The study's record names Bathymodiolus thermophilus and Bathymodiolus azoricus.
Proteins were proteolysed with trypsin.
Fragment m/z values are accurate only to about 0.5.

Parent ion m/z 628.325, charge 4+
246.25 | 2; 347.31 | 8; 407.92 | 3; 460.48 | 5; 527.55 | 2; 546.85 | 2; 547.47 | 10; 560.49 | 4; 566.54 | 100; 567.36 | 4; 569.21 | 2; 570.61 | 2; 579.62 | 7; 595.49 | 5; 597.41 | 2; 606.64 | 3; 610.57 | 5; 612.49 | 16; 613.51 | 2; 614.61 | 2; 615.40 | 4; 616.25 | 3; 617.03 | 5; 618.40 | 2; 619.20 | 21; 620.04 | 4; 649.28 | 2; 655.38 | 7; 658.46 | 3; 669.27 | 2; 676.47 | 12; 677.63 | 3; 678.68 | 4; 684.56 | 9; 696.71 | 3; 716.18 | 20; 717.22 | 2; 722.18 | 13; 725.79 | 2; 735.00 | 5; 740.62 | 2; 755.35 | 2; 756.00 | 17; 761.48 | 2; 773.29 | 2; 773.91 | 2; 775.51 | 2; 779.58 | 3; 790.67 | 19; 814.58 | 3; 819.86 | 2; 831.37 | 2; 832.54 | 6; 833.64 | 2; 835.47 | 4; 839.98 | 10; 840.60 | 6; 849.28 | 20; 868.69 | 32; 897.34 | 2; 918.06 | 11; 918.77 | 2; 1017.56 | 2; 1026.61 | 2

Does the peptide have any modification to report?
No, nothing to report.

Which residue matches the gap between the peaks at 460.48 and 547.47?
Gap: 86.99 | Match: serine (S) | Residue mass: 87.03

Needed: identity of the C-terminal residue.
Arginine, i.e. R.

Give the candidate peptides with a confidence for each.
GHLVTLEDSDRINEVGVESITAR
Estimated confidence: 0.99
Competing matches: none in contention

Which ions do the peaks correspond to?
868.69 b(16)^2
790.67 b(14)^2
756.00 b(21)^3
612.49 b(11)^2
722.18 b(20)^3 or y(13)^2
676.47 y(6)
918.06 b(17)^2
839.98 b(15)^2
547.47 y(5)
684.56 b(19)^3
347.31 y(3)
832.54 y(8)
460.48 y(4)
677.63 y(6) iso1
658.46 y(6)-18
775.51 y(7)
246.25 y(2)
833.64 y(8) iso1

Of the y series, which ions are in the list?
y2, y3, y4, y5, y6, y7 and y8.